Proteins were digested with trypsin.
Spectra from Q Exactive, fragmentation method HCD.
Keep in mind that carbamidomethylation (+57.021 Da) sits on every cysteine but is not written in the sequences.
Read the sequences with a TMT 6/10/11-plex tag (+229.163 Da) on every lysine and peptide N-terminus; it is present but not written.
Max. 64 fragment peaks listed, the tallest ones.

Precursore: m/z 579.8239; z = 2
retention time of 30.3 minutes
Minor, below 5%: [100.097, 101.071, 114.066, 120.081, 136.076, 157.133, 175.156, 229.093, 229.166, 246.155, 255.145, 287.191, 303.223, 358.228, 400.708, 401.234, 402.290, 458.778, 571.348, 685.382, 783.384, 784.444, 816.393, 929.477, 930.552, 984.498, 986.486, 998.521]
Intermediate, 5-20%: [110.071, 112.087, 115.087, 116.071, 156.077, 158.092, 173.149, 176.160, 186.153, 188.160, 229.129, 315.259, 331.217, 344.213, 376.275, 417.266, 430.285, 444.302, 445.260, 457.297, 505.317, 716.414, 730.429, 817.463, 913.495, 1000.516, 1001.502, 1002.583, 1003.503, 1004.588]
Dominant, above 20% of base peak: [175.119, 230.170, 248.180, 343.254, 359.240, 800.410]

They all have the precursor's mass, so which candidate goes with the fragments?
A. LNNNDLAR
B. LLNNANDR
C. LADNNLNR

A; LNNNDLAR.

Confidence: high, 99%
Ions assigned:
112.087	imm(R-NH3)
158.092	y1-NH3
175.119	y1
229.129	y2-NH3
230.170	cleaved tag
246.155	y2
315.259	a1
343.254	b1
359.240	y3
457.297	b2
685.382	b4
783.384	b5-NH3
800.410	b5
816.393	y7
913.495	b6